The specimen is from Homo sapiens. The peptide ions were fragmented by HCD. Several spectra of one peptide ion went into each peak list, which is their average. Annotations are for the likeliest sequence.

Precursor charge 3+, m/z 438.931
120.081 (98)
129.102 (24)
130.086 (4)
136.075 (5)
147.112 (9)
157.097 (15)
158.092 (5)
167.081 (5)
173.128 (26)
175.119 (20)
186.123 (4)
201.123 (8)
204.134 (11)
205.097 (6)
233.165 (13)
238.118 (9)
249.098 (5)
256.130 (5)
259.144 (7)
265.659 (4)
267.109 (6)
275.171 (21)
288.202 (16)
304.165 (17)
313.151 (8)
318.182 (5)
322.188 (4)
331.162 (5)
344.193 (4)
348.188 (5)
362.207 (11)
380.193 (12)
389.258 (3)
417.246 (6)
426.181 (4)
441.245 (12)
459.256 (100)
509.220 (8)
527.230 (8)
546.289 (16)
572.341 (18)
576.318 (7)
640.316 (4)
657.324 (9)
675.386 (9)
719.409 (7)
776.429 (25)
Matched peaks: y1 +K = 147.112; y2 +G = 204.134; y3 +A = 275.171; y4 +S = 362.207; y5 +P = 459.256; y6 +L = 572.341; y7 +F = 719.409; y8 +G = 776.429; y1-H2O = 129.102; y1-NH3 = 130.086; y2-H2O = 186.123; y4-H2O = 344.193; y5-H2O = 441.245; VG internal = 157.097; GF internal = 205.097; PSA-H2O internal = 238.118; PSA internal = 256.130; VGF internal = 304.165; PSAG internal = 313.151; GFL internal = 318.182; VGFL internal = 417.246; immonium F = 120.081
Leading candidate: PTLKVGFLPSAGK
Est. probability: 99%
Mods: none | Chemical formula: C62H103N15O16 | Calculated monoisotopic mass: 1313.7707 Da | Bond coverage: 8 of 12 | From protein: Acylamino-acid-releasing enzyme (APEH, P13798) | Protein positions: 431-443 | Protein's organism: Homo sapiens | Order not fixed by the main ion series: P1-V5